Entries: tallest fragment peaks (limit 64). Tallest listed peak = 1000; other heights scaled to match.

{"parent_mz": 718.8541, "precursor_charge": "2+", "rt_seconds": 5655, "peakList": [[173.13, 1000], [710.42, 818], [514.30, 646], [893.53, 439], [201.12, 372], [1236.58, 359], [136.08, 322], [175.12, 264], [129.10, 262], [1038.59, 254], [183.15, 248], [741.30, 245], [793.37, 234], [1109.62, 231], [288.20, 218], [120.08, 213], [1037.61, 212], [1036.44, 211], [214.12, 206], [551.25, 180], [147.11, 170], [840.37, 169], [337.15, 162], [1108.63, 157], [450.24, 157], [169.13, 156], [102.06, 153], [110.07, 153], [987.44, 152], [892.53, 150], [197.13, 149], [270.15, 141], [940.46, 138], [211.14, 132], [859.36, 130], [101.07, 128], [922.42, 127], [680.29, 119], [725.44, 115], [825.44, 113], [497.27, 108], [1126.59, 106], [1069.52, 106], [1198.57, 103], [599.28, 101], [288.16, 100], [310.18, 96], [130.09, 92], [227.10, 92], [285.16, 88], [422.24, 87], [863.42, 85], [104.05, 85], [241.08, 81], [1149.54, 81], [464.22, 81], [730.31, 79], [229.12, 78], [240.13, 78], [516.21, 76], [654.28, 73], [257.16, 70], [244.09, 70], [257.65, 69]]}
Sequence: TVSLNELESGMEK
Conf.: very strong, 99%
Chemical formula: C59H101N15O24S | Precursor mass error: +5.0 ppm | Explained intensity: 31% | Protein's organism: Mus musculus | Termini: one end was not made by the enzyme | Residues the ladder does not order: T1-V2, L4-N5, G10-E12
Explained peaks:
ion	m/z
immonium E	102.06
immonium M	104.05
y1-H2O	129.10
y1-NH3	130.09
y1	147.11
a2	173.13
b2	201.12
b3-H2O	270.15
b3	288.16
y4	464.22
b5-H2O	497.27
y5	551.25
y6	680.29
y7	793.37
y8	922.42
y10	1149.54
y11	1236.58

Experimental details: The biological source of the sample is Mus musculus. The study asks how loss of the adaptor protein GRB2 in microglia affects brain development and cerebrospinal fluid homeostasis. Whole brains from control (Grb2 fl/fl) mice and hydrocephalic mice with microglia-specific Grb2 deletion (Cx3cr1-Cre Grb2 fl/fl) were compared by label-free proteomics. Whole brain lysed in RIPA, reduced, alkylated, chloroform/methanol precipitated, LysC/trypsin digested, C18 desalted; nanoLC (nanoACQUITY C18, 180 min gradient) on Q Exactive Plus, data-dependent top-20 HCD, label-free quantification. Experimental condition: material: whole brain; genotype: wild type (Grb2 fl/fl control). Digest: trypsin. Fragmentation: HCD; instrument: Q Exactive Plus.